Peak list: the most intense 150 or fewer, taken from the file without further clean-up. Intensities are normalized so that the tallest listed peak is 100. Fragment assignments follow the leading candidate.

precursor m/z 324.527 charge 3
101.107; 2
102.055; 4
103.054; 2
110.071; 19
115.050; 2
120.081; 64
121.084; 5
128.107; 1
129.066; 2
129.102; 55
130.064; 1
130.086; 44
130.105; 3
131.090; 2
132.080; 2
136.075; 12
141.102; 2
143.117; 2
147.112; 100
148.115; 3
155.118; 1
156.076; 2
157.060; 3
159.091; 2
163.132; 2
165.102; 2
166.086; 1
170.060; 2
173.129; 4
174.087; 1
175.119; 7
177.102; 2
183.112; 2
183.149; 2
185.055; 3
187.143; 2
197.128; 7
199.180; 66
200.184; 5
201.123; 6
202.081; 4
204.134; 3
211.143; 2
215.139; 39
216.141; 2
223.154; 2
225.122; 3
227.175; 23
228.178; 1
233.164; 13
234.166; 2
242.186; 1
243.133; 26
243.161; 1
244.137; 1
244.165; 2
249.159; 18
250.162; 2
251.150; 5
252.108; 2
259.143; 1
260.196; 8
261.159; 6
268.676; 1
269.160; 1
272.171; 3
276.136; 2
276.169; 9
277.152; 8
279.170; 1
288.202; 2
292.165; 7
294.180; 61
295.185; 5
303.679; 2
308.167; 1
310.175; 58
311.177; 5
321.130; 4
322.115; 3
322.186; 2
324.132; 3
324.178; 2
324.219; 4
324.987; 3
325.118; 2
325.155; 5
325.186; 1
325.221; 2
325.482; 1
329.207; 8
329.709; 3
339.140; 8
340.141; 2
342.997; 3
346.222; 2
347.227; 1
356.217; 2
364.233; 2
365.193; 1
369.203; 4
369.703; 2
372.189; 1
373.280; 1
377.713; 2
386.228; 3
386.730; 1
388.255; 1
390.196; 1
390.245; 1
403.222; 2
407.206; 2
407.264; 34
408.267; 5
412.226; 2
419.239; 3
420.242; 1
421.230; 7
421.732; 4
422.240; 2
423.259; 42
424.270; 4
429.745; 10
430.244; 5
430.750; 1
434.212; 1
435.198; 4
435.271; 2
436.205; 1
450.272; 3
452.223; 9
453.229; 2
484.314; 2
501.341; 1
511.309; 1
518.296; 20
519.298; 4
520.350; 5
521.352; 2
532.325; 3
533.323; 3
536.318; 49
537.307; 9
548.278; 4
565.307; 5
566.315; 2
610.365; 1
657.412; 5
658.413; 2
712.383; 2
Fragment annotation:
* 101.107 = immonium K
* 110.071 = immonium H
* 120.081 = immonium F
* 121.084 = immonium F iso1
* 129.102 = y1-H2O
* 130.086 = y1-NH3
* 130.105 = y1-H2O iso1
* 131.090 = y1-NH3 iso1
* 147.112 = y1
* 148.115 = y1 iso1
* 173.129 = a2
* 183.112 = b2-H2O
* 201.123 = b2
* 204.134 = y3(2+)
* 276.169 = y2-H2O
* 277.152 = y2-NH3
* 294.180 = y2
* 295.185 = y2 iso1
* 321.130 = internal-SNH-H2O
* 329.207 = y5(2+)
* 329.709 = y5(2+) iso1
* 339.140 = internal-SNH
* 340.141 = internal-SNH iso1
* 364.233 = internal-HLL
* 365.193 = internal-NHL
* 377.713 = y6-NH3(2+)
* 386.228 = y6(2+)
* 386.730 = y6(2+) iso1
* 407.264 = y3
* 408.267 = y3 iso1
* 421.230 = y7-NH3(2+)
* 421.732 = y7-NH3(2+) iso1
* 429.745 = y7(2+)
* 430.244 = y7(2+) iso1
* 430.750 = y7(2+) iso2
* 434.212 = b4-H2O
* 435.198 = b4-NH3
* 436.205 = b4-NH3 iso1
* 452.223 = b4
* 453.229 = b4 iso1
* 520.350 = y4
* 521.352 = y4 iso1
* 548.278 = b5-NH3
* 565.307 = b5
* 566.315 = b5 iso1
* 657.412 = y5
* 658.413 = y5 iso1
Best match: ISNHLLFK (firm, 99%)
Modifications: none
Molecular formula: C46H74N12O11
Bonds covered: 7 of 7
Order taken from the database: none

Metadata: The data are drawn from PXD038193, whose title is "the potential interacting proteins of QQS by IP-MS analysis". Species: Arabidopsis thaliana. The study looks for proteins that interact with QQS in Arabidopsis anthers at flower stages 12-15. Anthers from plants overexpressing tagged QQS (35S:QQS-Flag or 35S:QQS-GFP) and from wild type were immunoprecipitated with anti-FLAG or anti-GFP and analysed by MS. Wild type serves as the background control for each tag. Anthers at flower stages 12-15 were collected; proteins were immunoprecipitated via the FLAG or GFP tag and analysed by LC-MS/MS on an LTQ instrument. Conditions of this sample: material: anthers; time: flower stage 12-15; genotype: wild type; extract: anti-FLAG immunoprecipitation. The enzyme used for digestion was trypsin. MS instrument: LTQ | fragmentation: HCD.